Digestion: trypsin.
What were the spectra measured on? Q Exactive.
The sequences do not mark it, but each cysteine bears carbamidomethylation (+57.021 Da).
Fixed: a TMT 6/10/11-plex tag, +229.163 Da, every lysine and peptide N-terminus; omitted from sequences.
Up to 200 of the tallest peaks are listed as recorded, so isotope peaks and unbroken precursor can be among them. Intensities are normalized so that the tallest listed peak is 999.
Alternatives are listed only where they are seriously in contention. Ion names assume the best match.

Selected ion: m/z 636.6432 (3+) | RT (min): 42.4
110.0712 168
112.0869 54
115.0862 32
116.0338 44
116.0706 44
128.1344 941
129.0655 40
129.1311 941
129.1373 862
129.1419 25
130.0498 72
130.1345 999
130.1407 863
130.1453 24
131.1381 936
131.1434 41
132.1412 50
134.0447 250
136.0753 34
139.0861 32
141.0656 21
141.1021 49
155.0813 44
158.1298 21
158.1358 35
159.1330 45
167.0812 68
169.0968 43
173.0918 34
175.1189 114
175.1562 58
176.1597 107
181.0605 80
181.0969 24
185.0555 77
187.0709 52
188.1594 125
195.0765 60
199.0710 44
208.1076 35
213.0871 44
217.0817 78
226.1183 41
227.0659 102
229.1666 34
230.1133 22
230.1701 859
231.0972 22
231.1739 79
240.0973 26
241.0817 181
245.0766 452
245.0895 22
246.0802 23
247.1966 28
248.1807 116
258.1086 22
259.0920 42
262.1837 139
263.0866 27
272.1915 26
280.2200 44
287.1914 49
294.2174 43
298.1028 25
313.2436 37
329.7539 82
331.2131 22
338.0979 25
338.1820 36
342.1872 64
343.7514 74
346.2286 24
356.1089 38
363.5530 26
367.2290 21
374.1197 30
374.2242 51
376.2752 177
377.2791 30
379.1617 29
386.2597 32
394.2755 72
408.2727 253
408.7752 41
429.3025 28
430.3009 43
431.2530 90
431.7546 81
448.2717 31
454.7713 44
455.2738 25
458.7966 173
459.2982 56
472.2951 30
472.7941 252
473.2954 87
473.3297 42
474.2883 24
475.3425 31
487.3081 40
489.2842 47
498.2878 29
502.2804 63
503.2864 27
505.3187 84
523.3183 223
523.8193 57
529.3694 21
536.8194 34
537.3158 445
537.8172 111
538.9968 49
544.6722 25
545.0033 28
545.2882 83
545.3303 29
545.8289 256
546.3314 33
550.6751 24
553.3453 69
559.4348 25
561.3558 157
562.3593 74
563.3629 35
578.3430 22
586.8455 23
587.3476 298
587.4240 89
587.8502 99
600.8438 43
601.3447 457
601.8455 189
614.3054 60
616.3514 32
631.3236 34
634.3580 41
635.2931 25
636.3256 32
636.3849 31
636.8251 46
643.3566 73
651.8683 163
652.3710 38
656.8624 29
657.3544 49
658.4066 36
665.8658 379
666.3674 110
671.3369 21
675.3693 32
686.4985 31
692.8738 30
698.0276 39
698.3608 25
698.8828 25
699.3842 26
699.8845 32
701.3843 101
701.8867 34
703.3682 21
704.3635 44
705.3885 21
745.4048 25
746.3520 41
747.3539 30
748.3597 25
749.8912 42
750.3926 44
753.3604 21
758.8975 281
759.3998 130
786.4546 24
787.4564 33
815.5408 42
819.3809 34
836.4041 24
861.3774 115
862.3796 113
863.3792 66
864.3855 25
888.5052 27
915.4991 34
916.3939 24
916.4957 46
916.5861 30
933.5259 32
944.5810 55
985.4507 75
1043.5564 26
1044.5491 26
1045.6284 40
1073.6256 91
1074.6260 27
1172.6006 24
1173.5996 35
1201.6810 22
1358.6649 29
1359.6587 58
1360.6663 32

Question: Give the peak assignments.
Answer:
y1+	134.0447
y2+	263.0866
b1+	587.4240
b1++	294.2174
b2+	686.4985
b2++	343.7514
b3+	815.5408
b3++	408.2727
b4+	944.5810
b4++	472.7941
b5+	1073.6256
b5++	537.3158
b6+	1201.6810
b6++	601.3447
b7++	665.8658
b8++	701.3843
b9++	758.8975
y1-H2O+	116.0338
y2-H2O+	245.0766
y3-H2O+	374.1197
b7-H2O++	656.8624
b7-NH3++	657.3544
b8-NH3++	692.8738
b9-H2O++	749.8912
a1+	559.4348
a4+	916.5861
a5+	1045.6284
tag ion	230.1701
reporter ion	128.1344
reporter ion	129.1311
reporter ion	129.1373
reporter ion	129.1419
reporter ion	130.1345
reporter ion	130.1407
reporter ion	130.1453
reporter ion	131.1381
reporter ion	131.1434
reporter ion isotope	132.1412
tag ion isotope	231.1739
y2-H2O+ isotope	246.0802
b3++ isotope	408.7752
b4++ isotope	473.2954
b5++ isotope	537.8172
b6++ isotope	601.8455
b7++ isotope	666.3674
b8++ isotope	701.8867
b9-H2O++ isotope	750.3926
b9++ isotope	759.3998
b5+ isotope	1074.6260

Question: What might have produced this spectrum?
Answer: KVEEEQEADEED
Confidence in the match: near certain
Close rivals: none in contention

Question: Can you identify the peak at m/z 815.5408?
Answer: m/z 815.5408, ion b3+, the first 3 residues (KVE), charge 1+.

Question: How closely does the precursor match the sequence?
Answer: Error in ppm: +1.5 (calculated m/z 636.6423).